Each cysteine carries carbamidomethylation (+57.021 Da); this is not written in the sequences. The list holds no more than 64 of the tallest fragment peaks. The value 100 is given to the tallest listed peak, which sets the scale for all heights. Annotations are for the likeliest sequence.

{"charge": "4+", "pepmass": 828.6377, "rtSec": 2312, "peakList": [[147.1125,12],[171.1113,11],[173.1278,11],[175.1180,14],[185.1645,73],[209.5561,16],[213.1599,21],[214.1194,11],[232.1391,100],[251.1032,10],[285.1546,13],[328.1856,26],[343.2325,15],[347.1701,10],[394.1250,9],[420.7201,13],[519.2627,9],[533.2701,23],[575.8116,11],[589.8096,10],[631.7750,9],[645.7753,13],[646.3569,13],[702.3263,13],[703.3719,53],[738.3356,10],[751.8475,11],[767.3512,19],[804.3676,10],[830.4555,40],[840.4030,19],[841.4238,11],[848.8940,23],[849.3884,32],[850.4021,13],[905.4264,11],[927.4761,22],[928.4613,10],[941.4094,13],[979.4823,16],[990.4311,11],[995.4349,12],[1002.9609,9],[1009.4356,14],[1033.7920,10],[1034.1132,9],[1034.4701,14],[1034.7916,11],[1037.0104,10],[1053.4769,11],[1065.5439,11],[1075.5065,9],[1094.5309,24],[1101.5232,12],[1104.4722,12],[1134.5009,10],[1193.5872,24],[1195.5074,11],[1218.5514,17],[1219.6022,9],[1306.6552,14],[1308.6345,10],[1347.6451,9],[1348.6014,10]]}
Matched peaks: y1 at 175.1180, a2 at 185.1645, b2 at 213.1599, y2 at 232.1391, b3 at 328.1856, y3 at 347.1701, DYD internal at 394.1250, y8++ at 420.7201, y6 at 646.3569, y20+++ at 702.3263, y7 at 703.3719, b13++ at 751.8475, y15++ at 767.3512, y16++ at 848.8940, y16++ M+1 at 849.3884, y17++ at 905.4264, y9 at 927.4761, y27+++ at 995.4349, y28+++ at 1033.7920, y21++ at 1134.5009, b11 at 1308.6345, y13 at 1347.6451
ID: VLDYDTSHIYTGHIYGEEGSFSHGSVIDGR
Match probability: 99%
Molecular formula: C146H211N39O50 | Calculated mass: 3310.5167 Da | Precursor error: +1.5 ppm | Share of listed intensity explained: 48% | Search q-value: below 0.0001 | Source protein: Disintegrin and metalloproteinase domain-containing protein 10 (ADAM10, O14672) | Organism: Homo sapiens | Precursor neutral mass: 3310.522 Da | Stretches of unproven order: V1-L2, Y4-I9, G12-H13, G16-E17, E18-F21, S25-I27

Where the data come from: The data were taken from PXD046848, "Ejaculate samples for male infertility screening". organism=Homo sapiens. The sample: material: whole ejaculate; clinical group: healthy normozoospermic fertile. The protease used was trypsin. Recorded on Q Exactive HF.